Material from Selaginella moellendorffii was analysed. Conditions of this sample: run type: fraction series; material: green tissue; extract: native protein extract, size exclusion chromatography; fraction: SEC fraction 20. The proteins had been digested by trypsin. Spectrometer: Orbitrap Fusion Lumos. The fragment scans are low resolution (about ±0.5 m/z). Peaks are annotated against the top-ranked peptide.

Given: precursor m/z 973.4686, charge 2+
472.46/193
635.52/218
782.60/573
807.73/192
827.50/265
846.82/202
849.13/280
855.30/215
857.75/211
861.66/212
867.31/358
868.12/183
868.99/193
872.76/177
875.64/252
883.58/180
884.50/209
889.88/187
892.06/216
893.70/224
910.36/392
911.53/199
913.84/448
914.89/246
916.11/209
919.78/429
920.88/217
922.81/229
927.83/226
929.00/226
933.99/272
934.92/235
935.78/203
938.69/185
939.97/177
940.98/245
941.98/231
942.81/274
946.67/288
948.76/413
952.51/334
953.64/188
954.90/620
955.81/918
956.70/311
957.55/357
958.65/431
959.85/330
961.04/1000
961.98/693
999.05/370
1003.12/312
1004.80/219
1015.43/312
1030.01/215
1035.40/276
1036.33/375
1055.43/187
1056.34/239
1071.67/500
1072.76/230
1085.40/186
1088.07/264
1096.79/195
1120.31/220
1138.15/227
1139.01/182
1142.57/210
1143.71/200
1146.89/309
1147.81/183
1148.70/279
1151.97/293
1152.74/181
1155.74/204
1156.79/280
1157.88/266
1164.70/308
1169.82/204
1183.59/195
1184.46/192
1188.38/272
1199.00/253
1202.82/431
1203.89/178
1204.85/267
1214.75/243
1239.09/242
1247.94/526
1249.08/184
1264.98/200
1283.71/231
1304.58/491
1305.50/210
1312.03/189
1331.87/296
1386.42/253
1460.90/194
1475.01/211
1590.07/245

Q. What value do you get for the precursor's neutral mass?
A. 1944.923 Da; that is (m/z − 1.00728) times 2.

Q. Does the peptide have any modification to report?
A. Nope.

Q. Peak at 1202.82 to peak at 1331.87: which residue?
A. A gap of 129.05 fits glutamate (E), residue mass 129.04.

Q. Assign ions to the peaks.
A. y4 = 472.46; y5 = 635.52; y6 = 782.60; y9 = 1071.67; y10 = 1202.82; y11 = 1331.87; y12 = 1460.90; b8 = 875.64; b11 = 1164.70; b9-18 = 958.65; y9 M+1 = 1072.76; y10 M+1 = 1203.89

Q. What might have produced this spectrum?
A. ASLTLEEMTGMFYDPLK
P(correct): 99%
Also possible: none

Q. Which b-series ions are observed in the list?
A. b8 and b11.

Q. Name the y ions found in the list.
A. y4, y5, y6, y9, y10, y11 and y12.